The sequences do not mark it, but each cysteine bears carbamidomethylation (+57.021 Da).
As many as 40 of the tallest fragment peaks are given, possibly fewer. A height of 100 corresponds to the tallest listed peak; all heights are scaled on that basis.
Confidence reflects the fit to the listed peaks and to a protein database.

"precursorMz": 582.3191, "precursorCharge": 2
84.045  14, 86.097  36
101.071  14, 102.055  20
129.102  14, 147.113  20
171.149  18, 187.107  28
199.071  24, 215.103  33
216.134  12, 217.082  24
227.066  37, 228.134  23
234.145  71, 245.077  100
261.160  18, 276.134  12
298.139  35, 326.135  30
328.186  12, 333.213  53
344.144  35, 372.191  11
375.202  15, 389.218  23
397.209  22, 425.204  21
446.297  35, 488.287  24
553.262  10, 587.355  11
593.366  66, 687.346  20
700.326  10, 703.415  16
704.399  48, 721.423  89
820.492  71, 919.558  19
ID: EDVVQFLVSK
ID confidence: very strong
Modified residues: none
Chemical formula: C53H86N12O17
Calculated mass: 1162.6234 Da
Share of listed intensity explained: 87%
Cleavages seen: 8 of 9
Species: Homo sapiens
Interpreted peaks: Imm-E-H2O (84.045), Imm-L/I (86.097), Imm-Q (101.071), a1 (102.055), y1-H2O (129.102), y1 (147.113), int. VS (187.107), int. DV (215.103), y2-H2O (216.134), a2 (217.082), b2-H2O (227.066), int. VQ (228.134), y2 (234.145), b2 (245.077), int. FL (261.160), int. QF (276.134), b3-H2O (326.135), y3 (333.213), b3 (344.144), int. VQF (375.202), int. QFL (389.218), b4-H2O (425.204), y4 (446.297), int. VQFL (488.287), b5-H2O (553.262), y5 (593.366), b6-H2O (700.326), y6-H2O (703.415), y6-NH3 (704.399), y6 (721.423), y7 (820.492), y8 (919.558)

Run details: Organism(s): Homo sapiens. Sample conditions: run type: fraction series; strain: Hep3B; material: cells; health: hepatocellular carcinoma; method: Q Exactive, data-dependent LC-MS/MS; fraction: fraction 6. The experiment used HCD for fragmentation.